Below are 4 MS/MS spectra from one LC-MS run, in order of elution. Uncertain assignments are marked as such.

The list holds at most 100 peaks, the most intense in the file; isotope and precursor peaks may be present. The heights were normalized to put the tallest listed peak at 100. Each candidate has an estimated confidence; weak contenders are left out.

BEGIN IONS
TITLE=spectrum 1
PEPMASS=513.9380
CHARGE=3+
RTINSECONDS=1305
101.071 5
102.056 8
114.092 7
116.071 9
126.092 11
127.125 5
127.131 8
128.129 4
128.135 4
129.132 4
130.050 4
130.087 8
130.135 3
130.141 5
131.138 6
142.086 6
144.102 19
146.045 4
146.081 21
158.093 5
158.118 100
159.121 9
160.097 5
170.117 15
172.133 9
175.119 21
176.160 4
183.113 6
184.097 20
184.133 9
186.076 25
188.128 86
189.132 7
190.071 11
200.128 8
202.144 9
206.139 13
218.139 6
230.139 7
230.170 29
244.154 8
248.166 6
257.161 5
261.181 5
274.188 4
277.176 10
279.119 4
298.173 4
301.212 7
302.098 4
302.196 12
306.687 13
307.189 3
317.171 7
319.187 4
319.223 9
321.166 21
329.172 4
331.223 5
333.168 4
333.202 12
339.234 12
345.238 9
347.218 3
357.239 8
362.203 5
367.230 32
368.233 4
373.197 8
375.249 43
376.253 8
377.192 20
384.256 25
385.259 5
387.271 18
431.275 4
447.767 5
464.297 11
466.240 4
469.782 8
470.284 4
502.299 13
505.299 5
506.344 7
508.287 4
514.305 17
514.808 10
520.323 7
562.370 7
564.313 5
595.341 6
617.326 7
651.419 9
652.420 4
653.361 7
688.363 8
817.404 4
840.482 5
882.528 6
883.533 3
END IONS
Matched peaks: 175.119 [y1] | 274.188 [y2] | 387.271 [y3] | 502.299 [y4] | 617.326 [y5] | 688.363 [y6] | 817.404 [y7] | 367.230 [b1] | 595.341 [b2] | 298.173 [b2 2+] | 362.203 [b3 2+] | 158.093 [y1-NH3] | 257.161 [y2-NH3] | 339.234 [a1] | 101.071 [immonium Q] | 102.056 [immonium E] | 230.170 [whole tag] | 127.125 [reporter ion] | 127.131 [reporter ion] | 128.129 [reporter ion] | 128.135 [reporter ion] | 129.132 [reporter ion] | 130.135 [reporter ion] | 130.141 [reporter ion] | 131.138 [reporter ion] | 368.233 [b1 iso1]
Rank 1: [+229.1629]-HK[+100.0160]QEADDIVR
Certainty: 90%

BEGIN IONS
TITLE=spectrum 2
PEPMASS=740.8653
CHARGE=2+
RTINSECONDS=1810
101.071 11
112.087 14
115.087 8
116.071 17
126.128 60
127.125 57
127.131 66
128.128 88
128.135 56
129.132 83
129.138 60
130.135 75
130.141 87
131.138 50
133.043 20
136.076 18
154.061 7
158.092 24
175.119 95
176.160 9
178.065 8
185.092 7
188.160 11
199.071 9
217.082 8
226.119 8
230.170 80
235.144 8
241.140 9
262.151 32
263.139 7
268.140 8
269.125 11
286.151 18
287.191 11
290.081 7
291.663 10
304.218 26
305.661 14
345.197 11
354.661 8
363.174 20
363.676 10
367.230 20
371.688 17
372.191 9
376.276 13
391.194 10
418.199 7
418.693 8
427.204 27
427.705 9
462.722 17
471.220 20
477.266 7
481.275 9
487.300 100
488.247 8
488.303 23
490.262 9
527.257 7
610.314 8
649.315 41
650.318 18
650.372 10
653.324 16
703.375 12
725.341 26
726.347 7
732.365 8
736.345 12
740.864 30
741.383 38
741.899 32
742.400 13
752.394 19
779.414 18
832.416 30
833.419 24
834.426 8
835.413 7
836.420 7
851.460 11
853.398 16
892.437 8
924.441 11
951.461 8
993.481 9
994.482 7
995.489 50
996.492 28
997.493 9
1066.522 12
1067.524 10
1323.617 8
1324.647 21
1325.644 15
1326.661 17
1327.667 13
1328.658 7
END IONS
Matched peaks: 175.119 [y1] | 391.194 [y3] | 488.247 [y4] | 832.416 [y8] | 287.191 [b1] | 477.266 [b2] | 649.315 [b4] | 736.345 [b5] | 835.413 [b6] | 892.437 [b7] | 993.481 [b8] | 158.092 [y1-NH3] | 286.151 [y2-H2O] | 471.220 [y4-NH3] | 740.864 [p 2+] | 112.087 [immonium R-NH3] | 230.170 [whole tag] | 126.128 [reporter ion] | 127.125 [reporter ion] | 127.131 [reporter ion] | 128.128 [reporter ion] | 128.135 [reporter ion] | 129.132 [reporter ion] | 129.138 [reporter ion] | 130.135 [reporter ion] | 130.141 [reporter ion] | 131.138 [reporter ion] | 650.318 [b4 iso1] | 833.419 [y8 iso1] | 834.426 [y8 iso2] | 836.420 [b6 iso1] | 994.482 [b8 iso1]
Rank 1: [+229.1629]-GW[+3.9949]GDSVGTPSER
Certainty: 90%

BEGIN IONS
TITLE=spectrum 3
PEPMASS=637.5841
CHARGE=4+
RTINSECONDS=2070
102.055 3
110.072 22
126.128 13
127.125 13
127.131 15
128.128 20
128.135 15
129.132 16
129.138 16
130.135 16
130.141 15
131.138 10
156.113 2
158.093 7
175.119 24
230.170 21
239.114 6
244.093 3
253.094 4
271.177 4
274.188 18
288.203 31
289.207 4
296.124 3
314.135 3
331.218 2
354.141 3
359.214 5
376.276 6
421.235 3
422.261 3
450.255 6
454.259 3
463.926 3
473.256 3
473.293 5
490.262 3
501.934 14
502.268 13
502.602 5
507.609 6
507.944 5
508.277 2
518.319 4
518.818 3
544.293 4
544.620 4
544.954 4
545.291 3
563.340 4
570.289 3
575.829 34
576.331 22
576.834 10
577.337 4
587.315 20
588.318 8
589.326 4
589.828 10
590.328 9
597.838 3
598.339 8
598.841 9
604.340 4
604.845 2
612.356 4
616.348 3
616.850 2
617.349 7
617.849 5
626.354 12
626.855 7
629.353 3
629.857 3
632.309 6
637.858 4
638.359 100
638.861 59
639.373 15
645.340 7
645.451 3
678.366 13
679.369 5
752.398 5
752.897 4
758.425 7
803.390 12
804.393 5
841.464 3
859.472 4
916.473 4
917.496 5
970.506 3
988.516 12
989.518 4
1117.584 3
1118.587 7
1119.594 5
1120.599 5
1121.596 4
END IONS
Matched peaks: 175.119 [y1] | 274.188 [y2] | 490.262 [y4] | 587.315 [y5] | 803.390 [y7] | 916.473 [y8] | 450.255 [b2] | 563.340 [b3] | 678.366 [b4] | 518.319 [b5 2+] | 575.829 [b6 2+] | 626.354 [b7 2+] | 752.398 [b9 2+] | 501.934 [b9 3+] | 544.620 [b10 3+] | 158.093 [y1-NH3] | 570.289 [y5-NH3] | 617.349 [b7-H2O 2+] | 422.261 [a2] | 239.114 [TH internal] | 244.093 [DQ internal] | 253.094 [HD internal] | 296.124 [SEP-H2O internal] | 314.135 [SEP internal] | 354.141 [DTH internal] | 473.293 [N[+0.9840]K[+229.1629] internal] | 588.318 [N[+0.9840]K[+229.1629]D internal] | 102.055 [immonium E] | 110.072 [immonium H] | 230.170 [whole tag] | 126.128 [reporter ion] | 127.125 [reporter ion] | 127.131 [reporter ion] | 128.128 [reporter ion] | 128.135 [reporter ion] | 129.132 [reporter ion] | 129.138 [reporter ion] | 130.135 [reporter ion] | 130.141 [reporter ion] | 131.138 [reporter ion] | 502.268 [b9 3+ iso1] | 502.602 [b9 3+ iso2] | 518.818 [b5 2+ iso1] | 544.954 [b10 3+ iso1] | 545.291 [b10 3+ iso2] | 576.331 [b6 2+ iso1] | 576.834 [b6 2+ iso2] | 577.337 [b6 2+ iso3] | 589.326 [N[+0.9840]K[+229.1629]D internal iso1] | 617.849 [b7-H2O 2+ iso1] | 626.855 [b7 2+ iso1] | 679.369 [b4 iso1] | 752.897 [b9 2+ iso1] | 804.393 [y7 iso1]
Rank 1: [+229.1629]-GYLN[+0.9840]K[+229.1629]DTHDQLSEPSEVR
Certainty: 99%

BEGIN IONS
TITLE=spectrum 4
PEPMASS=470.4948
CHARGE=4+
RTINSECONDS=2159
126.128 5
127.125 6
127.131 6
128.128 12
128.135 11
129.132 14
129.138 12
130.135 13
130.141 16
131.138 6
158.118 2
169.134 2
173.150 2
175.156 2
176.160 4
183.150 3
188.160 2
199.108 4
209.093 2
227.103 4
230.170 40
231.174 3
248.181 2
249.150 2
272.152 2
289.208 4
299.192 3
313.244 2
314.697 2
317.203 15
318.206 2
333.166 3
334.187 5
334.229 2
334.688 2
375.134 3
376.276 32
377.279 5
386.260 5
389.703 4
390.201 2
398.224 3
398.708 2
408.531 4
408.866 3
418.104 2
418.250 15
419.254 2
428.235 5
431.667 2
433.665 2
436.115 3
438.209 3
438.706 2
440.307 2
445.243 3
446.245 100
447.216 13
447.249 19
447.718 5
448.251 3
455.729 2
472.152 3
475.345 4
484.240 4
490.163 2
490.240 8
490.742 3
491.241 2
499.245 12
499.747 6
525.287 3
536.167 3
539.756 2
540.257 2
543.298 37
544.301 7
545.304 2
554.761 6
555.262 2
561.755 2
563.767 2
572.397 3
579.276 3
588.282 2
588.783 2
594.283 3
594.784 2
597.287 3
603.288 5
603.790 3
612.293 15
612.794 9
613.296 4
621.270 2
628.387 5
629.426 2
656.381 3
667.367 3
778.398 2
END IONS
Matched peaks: -
Rank 1: not identified

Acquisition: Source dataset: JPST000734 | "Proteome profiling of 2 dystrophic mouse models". Species of origin: Mus musculus. Conditions of this sample: strain: C57BL/6 background; material: tibialis anterior muscle; health: mixed: healthy and Duchenne muscular dystrophy models; time: 16 weeks of age; multiplexed genotypes: wild type, mdx, mdx52 (3 mice each); fraction: IEF fraction 36. Digest: trypsin. Run on Q Exactive, fragmented with HCD.